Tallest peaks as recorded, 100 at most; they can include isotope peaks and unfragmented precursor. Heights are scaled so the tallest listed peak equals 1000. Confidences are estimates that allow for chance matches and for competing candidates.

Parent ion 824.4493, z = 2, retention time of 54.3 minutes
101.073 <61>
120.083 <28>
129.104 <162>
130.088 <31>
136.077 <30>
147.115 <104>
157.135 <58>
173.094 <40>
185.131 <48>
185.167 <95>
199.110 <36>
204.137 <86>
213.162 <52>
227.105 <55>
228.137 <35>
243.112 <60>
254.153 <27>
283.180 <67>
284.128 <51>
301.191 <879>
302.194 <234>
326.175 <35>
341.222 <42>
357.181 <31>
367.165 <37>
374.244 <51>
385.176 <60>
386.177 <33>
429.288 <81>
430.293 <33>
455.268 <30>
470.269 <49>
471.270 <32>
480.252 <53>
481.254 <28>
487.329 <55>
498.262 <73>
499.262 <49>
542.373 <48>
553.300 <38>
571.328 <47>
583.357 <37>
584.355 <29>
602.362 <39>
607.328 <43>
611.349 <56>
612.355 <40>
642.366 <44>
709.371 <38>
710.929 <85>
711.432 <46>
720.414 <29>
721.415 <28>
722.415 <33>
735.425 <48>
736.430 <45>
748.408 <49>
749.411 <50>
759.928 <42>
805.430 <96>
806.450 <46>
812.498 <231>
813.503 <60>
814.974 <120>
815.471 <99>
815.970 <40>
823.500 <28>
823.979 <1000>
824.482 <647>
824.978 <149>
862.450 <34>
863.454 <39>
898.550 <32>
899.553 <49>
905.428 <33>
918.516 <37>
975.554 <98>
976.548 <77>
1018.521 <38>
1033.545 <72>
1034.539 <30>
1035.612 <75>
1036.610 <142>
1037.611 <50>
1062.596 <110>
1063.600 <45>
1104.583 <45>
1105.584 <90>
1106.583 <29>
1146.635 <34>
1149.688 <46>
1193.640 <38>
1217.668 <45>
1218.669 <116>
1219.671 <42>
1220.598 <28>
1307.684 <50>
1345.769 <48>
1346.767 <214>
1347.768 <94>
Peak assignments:
ion	m/z
immonium Q	101.073
y(1)-H2O	129.104
y(1)-NH3	130.088
immonium Y	136.077
y(1)	147.115
a(2)	185.167
b(2)	213.162
b(3)	341.222
y(3)	374.244
b(4)	455.268
y(4)	487.329
y(5)	602.362
y(12)-H2O(2+)	709.371
y(7)	812.498
y(7) 13C	813.503
y(8)	975.554
y(9)	1062.596
y(9) 13C	1063.600
y(10)	1193.640
y(11)	1307.684
Proposed peptides:
  LVQNMSYPIDINLK, probability 90%
Molecular formula: C74H122N18O22S
Calculated monoisotopic mass: 1646.8702 Da
Error: +8.4 ppm
Intensity explained: 17%
Bonds covered: 10 of 13
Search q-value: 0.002
Protein: ATP-binding protein (KIJ12_01820, A0A9Q3XSH8)
Residues: 259-272
Organism: Leuconostoc gasicomitatum
Stretches of unproven order: L1-V2, P8-I9, N12-L13

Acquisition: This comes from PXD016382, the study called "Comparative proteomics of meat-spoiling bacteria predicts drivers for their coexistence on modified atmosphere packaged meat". Sample conditions: material: bacterial cells; medium: meat simulation medium; time: exponential growth phase. Digest: trypsin. Precursors were fragmented using HCD; instrument: Q Exactive HF-X.